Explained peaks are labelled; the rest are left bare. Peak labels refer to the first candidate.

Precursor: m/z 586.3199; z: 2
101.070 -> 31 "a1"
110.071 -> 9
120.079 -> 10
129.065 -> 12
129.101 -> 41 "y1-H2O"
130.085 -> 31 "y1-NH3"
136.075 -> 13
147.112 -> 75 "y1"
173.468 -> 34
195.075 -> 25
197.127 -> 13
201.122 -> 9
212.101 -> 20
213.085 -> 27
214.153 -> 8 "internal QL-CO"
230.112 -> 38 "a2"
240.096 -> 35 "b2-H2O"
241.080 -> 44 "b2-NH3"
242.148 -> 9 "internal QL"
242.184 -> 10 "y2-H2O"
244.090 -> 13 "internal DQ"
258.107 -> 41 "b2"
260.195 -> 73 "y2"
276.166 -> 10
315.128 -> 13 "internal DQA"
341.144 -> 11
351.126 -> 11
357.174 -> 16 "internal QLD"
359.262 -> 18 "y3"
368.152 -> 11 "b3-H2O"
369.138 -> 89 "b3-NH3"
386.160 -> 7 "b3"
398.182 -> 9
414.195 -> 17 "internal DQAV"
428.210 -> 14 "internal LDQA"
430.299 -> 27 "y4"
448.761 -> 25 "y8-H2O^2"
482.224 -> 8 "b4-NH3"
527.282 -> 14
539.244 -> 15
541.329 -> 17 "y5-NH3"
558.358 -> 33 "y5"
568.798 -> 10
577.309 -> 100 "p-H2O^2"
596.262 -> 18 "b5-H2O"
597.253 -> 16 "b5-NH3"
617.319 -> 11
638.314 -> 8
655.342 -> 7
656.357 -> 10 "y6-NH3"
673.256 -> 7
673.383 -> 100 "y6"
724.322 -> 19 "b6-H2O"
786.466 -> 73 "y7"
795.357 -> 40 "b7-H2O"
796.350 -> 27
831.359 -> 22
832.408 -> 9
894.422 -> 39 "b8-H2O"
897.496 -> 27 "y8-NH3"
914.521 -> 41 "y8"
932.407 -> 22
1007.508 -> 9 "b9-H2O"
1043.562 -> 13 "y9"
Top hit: QEQLDQAVIK - high
Precursor mass error: +0.7 ppm
Intensity explained: 77%
Source protein: E1 ubiquitin-activating enzyme (ROHU_023509, A0A498MPV8)
Species: Labeo rohita
Precursor neutral mass: 1170.625 Da

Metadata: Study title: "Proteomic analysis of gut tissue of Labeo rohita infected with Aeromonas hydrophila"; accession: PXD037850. This sample is of Labeo rohita origin. Proteomic comparison of intestine tissue of Labeo rohita (rohu) infected with Aeromonas hydrophila versus PBS-injected controls, sampled 48 hours after challenge. Label-free discovery proteomics on four pooled samples per group, with targeted SRM validation. Conditions of this sample: material: intestine tissue; treatment: vehicle (PBS injection); time: 48 hours post infection. The enzyme used for digestion was trypsin. Data were collected with HCD fragmentation on Orbitrap Fusion.